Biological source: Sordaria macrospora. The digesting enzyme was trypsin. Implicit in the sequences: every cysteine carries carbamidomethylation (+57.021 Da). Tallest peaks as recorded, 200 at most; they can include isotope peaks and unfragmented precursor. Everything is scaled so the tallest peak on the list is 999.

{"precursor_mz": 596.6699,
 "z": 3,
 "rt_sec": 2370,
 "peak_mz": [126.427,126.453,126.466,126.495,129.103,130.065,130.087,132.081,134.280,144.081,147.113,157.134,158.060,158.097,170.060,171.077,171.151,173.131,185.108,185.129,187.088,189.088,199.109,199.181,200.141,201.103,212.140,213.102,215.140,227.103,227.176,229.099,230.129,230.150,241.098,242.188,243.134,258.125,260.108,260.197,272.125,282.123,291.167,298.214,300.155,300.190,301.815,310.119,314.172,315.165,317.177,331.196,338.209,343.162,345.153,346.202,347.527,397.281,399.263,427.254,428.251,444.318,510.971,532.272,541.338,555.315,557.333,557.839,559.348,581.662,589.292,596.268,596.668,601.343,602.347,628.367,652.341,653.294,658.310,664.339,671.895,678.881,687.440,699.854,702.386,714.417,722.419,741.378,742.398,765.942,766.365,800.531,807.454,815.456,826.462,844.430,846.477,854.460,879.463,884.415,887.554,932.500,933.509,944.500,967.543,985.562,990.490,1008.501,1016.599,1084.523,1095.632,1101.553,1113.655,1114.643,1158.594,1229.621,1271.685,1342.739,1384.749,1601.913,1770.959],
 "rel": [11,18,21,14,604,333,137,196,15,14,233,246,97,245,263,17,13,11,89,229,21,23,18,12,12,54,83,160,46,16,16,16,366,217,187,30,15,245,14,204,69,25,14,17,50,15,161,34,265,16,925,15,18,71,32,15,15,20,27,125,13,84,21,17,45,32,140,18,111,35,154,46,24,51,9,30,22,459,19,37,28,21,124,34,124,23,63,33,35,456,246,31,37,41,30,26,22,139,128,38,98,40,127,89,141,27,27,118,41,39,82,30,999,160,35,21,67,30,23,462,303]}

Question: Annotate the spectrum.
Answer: 147.113 -> y1 | 260.197 -> y2 | 444.318 -> y4 | 559.348 -> y5 | 687.440 -> y6 | 800.531 -> y7 | 887.554 -> y8 | 1016.599 -> y9 | 1113.655 -> y10 | 557.333 -> y10++ | 671.895 -> y12++ | 722.419 -> y13++ | 765.942 -> y14++ | 1601.913 -> y15 | 258.125 -> b2 | 345.153 -> b3 | 1101.553 -> b10 | 129.103 -> y1-H2O | 130.087 -> y1-NH3 | 242.188 -> y2-H2O | 541.338 -> y5-H2O | 1095.632 -> y10-H2O | 658.310 -> b6-NH3 | 884.415 -> b8-NH3 | 1084.523 -> b10-NH3 | 664.339 -> b12-NH3++ | 699.854 -> b13-NH3++ | 230.129 -> a2 | 596.668 -> parent+++ | 298.214 -> int AIL | 300.155 -> int DAI | 315.165 -> int KDA | 331.196 -> int TTK | 428.251 -> int TTKP | 555.315 -> int PESLK | 557.839 -> y10++ isotope

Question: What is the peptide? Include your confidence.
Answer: WASTTKPESLKDAILK
Reliability: near certain, 99%

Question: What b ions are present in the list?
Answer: b2, b3 and b10.